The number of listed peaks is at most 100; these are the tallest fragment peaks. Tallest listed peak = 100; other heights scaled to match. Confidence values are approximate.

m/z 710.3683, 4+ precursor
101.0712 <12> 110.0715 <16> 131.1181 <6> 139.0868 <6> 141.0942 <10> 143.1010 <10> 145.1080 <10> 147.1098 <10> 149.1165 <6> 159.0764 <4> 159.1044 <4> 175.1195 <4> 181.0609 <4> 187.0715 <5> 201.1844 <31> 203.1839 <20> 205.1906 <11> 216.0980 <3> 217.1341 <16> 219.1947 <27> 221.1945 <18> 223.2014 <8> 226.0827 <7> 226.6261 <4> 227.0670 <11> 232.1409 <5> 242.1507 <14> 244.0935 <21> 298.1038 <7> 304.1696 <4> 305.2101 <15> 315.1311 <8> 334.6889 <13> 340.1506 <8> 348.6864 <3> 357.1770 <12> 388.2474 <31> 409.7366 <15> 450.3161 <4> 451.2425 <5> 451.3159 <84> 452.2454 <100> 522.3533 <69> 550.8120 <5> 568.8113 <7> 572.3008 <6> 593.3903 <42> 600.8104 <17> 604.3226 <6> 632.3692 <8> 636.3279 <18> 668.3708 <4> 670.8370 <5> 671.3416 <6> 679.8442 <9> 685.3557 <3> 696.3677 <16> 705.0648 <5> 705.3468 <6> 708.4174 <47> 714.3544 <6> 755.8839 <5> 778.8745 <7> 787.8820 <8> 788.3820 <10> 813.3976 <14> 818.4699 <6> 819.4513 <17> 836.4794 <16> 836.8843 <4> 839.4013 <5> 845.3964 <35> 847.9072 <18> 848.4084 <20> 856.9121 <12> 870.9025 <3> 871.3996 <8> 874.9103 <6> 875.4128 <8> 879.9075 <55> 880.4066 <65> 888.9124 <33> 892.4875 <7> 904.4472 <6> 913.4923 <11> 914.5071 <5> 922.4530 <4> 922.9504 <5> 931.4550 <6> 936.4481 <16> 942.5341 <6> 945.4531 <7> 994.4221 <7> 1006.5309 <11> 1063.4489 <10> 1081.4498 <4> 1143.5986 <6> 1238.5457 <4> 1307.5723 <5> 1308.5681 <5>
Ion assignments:
mz,ion
451.3159,y1 +K[iTRAQ8plex]
522.3533,y2 +A
593.3903,y3 +A
708.4174,y4 +D
836.4794,y5 +Q
452.2454,b1 +[iTRAQ8plex]-M[Oxidation]
696.3677,b3 +PF
892.4875,b5 +PV
1006.5309,b6 +N
1143.5986,b7 +H
572.3008,b7^2
600.8104,b8^2 +G
636.3279,b9^2 +A
679.8442,b10^2 +S
787.8820,b12^2 +SE
845.3964,b13^2 +D
888.9124,b14^2 +S
945.4531,b15^2 +L
818.4699,y5-H2O
819.4513,y5-NH3
409.7366,y5-H2O^2
632.3692,b3-CH4SO
942.5341,b6-CH4SO
670.8370,b10-H2O^2
714.3544,b11-H2O^2
778.8745,b12-H2O^2
836.8843,b13-NH3^2
879.9075,b14-H2O^2
880.4066,b14-NH3^2
936.4481,b15-H2O^2
668.3708,a3
159.0764,internal AS
187.0715,internal DA
216.0980,internal GAS
242.1507,internal LQ
244.0935,internal QD
315.1311,internal QDA
357.1770,internal LQD
101.0712,immonium Q
110.0715,immonium H
305.2101,tag ion
671.3416,b10-H2O^2 13C
788.3820,b12^2 13C
Peptide call: [iTRAQ8plex]-M[Oxidation]PFPVNHGASSEDSLLQDAAK[iTRAQ8plex]
Confidence: very strong, 99%
Mods: an iTRAQ 8-plex tag on the N-terminus, oxidation on M1 and an iTRAQ 8-plex tag on K21 | Precursor error: -1.3 ppm | Intensity explained: 63% | Bond coverage: 17 of 20 | Protein: Ubiquitin carboxyl-terminal hydrolase isozyme L1 (Uchl1, Q00981)

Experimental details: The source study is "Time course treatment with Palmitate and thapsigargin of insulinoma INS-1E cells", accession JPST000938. Sample organism: Rattus rattus. Recorded for this sample: material: INS-1E insulinoma cells; strain: INS-1E. Protein cleavage by trypsin. The instrument was LTQ Orbitrap Velos, and the fragmentation method was HCD.